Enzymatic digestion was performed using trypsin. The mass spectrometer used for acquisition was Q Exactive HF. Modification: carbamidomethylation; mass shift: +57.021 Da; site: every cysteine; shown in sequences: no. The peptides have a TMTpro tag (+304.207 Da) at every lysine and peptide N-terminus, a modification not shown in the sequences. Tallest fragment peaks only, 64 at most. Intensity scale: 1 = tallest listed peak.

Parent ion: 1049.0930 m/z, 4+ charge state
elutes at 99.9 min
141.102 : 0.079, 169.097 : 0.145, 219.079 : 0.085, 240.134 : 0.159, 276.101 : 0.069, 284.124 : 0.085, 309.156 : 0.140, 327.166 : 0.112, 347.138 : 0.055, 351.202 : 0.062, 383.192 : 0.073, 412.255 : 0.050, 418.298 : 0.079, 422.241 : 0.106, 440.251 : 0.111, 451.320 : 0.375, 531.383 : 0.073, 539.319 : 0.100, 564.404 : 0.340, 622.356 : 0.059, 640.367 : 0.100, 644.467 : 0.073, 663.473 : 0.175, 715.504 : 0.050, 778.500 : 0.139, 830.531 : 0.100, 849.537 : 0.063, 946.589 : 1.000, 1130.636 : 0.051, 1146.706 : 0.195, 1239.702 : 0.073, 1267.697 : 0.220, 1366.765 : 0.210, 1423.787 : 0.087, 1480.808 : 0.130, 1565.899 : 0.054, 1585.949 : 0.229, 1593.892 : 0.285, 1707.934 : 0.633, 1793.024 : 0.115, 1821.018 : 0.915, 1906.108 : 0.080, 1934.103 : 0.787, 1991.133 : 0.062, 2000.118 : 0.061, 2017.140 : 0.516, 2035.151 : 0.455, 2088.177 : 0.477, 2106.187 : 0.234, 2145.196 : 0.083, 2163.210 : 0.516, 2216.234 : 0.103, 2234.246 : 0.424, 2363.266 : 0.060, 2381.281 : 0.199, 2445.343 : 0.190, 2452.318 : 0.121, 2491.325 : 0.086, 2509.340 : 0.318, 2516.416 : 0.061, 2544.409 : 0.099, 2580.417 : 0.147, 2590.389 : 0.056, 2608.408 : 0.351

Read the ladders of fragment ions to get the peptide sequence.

Precursor m/z = 1049.0930, charge = 4+, neutral mass = 4192.343 Da.

The y ions, taken from the C-terminus, build up from water plus a proton (19.018):
y1 451.320: +432.302 = K(+304.21)
y2 564.404: +113.084 = L/I
y3 663.473: +99.069 = V
y4 778.500: +115.027 = D
y5 849.537: +71.037 = A
y6 946.589: +97.052 = P
y8 1146.706: +200.117 = possibly L/I + S, or T + V (order not shown)
y ion 1585.949: +439.243 = unidentified residues
y ion 2088.177: +502.228 = unidentified residues
Step from the final y ion to the whole peptide (MH+): 2105.17 = unidentified residues

We read the b series from the N-terminus, starting from a proton (1.007):
b1 418.298: +417.291 = L/I with the terminal +304.21
b2 531.383: +113.085 = L/I
b3 644.467: +113.084 = L/I
b4 715.504: +71.037 = A
b5 830.531: +115.027 = D
b ion 1130.636: +300.105 = possibly H + Y, or N + W (order not shown)
b ion 1267.697: +137.061 = H
b ion 1366.765: +99.068 = V
b ion 1423.787: +57.022 = G
b ion 1480.808: +57.021 = G
b ion 1593.892: +113.084 = L/I
b ion 1707.934: +114.042 = N
b ion 1821.018: +113.084 = L/I
b ion 1934.103: +113.085 = L/I
b ion 2035.151: +101.048 = T
b ion 2106.187: +71.036 = A
b ion 2163.210: +57.023 = G
b ion 2234.246: +71.036 = A
b ion 2381.281: +147.035 = M(+15.99)
b ion 2452.318: +71.037 = A
b ion 2509.340: +57.022 = G
b ion 2608.408: +99.068 = V

Reading, N- to C-terminus: LLLAD(300.105 Da)HVGGLNLLTAGAM(ox)AGV(439.243 Da)(200.117 Da)PADVLK (unresolved stretches are given as masses). Leu and Ile weigh the same, so both are written L.

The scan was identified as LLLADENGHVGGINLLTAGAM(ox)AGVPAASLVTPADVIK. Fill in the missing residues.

300.105: ENG, 300.107 by calculation
439.243: PAASL, 439.243 by calculation
200.117: VT, 200.116 by calculation
Whole peptide: calculated 4192.343 Da, measured 4192.343.

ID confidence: very strong, 99%
Interpreted peaks:
ion	m/z
y1	451.320
y2	564.404
y3	663.473
y4	778.500
y5	849.537
y6	946.589
y8	1146.706
y13	1585.949
y19	2088.177
b1	418.298
b2	531.383
b3	644.467
b4	715.504
b5	830.531
b8	1130.636
b9	1267.697
b10	1366.765
b11	1423.787
b12	1480.808
b13	1593.892
b14	1707.934
b15	1821.018
b16	1934.103
b17	2035.151
b18	2106.187
b19	2163.210
b20	2234.246
b21	2381.281
b22	2452.318
b23	2509.340
b24	2608.408
b17-H2O	2017.140
b19-H2O	2145.196
b20-H2O	2216.234
b21-H2O	2363.266
b23-CH4SO	2445.343
b23-H2O	2491.325
b24-CH4SO	2544.409
b24-H2O	2590.389
a9	1239.702
a13	1565.899
a15	1793.024
a16	1906.108
a24	2580.417
internal PA-CO	141.102
internal PA	169.097
internal AM(ox)	219.079
internal PAA	240.134
internal GAM(ox)	276.101
internal PAD	284.124
internal PAAS	327.166
internal AGAM(ox)	347.138
internal PADV	383.192
internal PAASL	440.251
internal PAASLV	539.319